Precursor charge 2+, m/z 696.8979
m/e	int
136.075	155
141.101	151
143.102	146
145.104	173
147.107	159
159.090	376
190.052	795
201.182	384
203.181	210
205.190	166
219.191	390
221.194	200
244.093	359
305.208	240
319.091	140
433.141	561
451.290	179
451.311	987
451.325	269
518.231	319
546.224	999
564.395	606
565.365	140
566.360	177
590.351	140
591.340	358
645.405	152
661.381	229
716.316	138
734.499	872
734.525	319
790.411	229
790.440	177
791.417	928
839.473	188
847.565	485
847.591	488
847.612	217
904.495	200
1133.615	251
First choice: (+42.01)-M(+15.99)ENILGLIK(+304.21)
Est. probability: 99%
Runners-up: -
Formula: C55[13C]7H109N14[15N]O18S; Calculated monoisotopic mass: 1391.8001 Da; Matched intensity: 37%; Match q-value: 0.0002; Source protein: C2 domain-containing protein (Ahy_B04g070795, A0A444ZJA7); Position in protein: 1-9; Organism: Arachis hypogaea; Observed mass: 1391.781 Da; Residues the ladder does not order: none
What each peak is:
451.325 y1
564.395 y2
734.499 y4
847.591 y5
190.052 b1
319.091 b2
433.141 b3
546.224 b4
716.316 b6
305.208 cleaved tag

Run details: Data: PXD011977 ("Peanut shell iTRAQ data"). The sample was sourced from Arachis hypogaea. Conditions of this sample: run type: fraction series; material: shell; extract: high-pH reversed-phase peptide fraction; itraq channels: mixed treatment conditions. Proteins were proteolysed with trypsin. MS/MS acquired on TripleTOF 5600.